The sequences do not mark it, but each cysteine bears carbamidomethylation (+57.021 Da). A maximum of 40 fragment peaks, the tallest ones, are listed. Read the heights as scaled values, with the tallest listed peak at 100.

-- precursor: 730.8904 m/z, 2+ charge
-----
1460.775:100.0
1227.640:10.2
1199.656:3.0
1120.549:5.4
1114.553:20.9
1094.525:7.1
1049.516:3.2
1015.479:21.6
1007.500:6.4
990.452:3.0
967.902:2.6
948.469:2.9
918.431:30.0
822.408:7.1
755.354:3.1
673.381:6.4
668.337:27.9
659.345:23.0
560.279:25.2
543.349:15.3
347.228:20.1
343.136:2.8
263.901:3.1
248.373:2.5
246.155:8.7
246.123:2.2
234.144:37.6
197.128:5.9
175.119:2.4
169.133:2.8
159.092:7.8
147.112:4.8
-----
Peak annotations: y1 at 147.112 | y2 at 234.144 | y3 at 347.228 | y5 at 543.349 | y12++ at 673.381 | b6 at 668.337 | b8 at 918.431 | b9 at 1015.479 | b10 at 1114.553 | b11 at 1227.640 | p at 1460.775 | internal PV-CO at 169.133 | internal PV at 197.128
Assignment: DRLPAN[Deamidated]SYPVLSK - 95%
Modified residues: deamidation on N6
Elemental formula: C65H105N17O21
Mass error: -0.6 ppm
Share of listed intensity explained: 71%
Bonds covered: 7 of 12
From protein: Acetyl-CoA carboxylase (pod-2, H2L0M0)
Location: 1265-1277

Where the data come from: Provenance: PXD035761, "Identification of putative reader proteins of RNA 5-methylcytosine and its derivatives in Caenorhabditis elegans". Source organism: Caenorhabditis elegans. RNA pulldown study to find proteins that read 5-methylcytosine (m5C) and its oxidised derivatives (hm5C, hm5Cm, f5C) in C. elegans. Biotinylated RNA baits carrying modified cytosines in single-strand, double-strand and loop contexts were incubated with whole-worm lysates from gravid adults, with beads-only and unmodified-C baits as controls, in biological triplicate. Experimental condition: material: whole worm lysate, RNA bait pulldown; time: gravid adult; medium: NGM plates with E. coli HB101. The enzyme used for digestion was trypsin. Spectra were acquired on Q Exactive. Where isotope peaks gave a fragment's charge, it was converted to its singly charged m/z.